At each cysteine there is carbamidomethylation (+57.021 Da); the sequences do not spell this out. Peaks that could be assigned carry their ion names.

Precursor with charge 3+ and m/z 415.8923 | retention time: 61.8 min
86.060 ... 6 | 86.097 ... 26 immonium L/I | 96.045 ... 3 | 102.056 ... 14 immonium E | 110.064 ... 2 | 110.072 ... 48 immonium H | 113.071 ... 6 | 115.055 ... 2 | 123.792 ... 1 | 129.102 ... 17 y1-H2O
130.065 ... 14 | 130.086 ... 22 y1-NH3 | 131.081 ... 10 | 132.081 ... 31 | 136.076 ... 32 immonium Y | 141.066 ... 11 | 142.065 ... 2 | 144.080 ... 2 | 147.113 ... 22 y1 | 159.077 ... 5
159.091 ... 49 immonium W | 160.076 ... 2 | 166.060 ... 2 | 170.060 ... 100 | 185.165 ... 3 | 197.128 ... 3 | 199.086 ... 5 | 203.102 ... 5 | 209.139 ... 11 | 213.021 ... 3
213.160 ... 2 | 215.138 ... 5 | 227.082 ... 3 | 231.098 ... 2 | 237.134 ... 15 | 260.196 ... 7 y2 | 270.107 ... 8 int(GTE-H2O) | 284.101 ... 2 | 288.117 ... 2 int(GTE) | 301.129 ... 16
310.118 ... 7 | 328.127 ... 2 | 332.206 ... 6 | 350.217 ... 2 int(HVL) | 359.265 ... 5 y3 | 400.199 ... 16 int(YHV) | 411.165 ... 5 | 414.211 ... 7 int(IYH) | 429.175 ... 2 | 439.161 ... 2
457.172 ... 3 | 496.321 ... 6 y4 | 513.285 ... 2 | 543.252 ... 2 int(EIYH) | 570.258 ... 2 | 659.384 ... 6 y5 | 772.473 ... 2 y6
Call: WGTEIYHVLK (confidence 0.99)
PTMs: none | Error: -0.2 ppm | Neutral mass: 1244.655 Da

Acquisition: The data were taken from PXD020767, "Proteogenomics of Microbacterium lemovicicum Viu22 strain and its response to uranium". The sample is from Microbacterium sp. LEw-1055. Conditions of this sample: strain: Viu22. For digestion, trypsin was used. Data were collected on Q Exactive HF.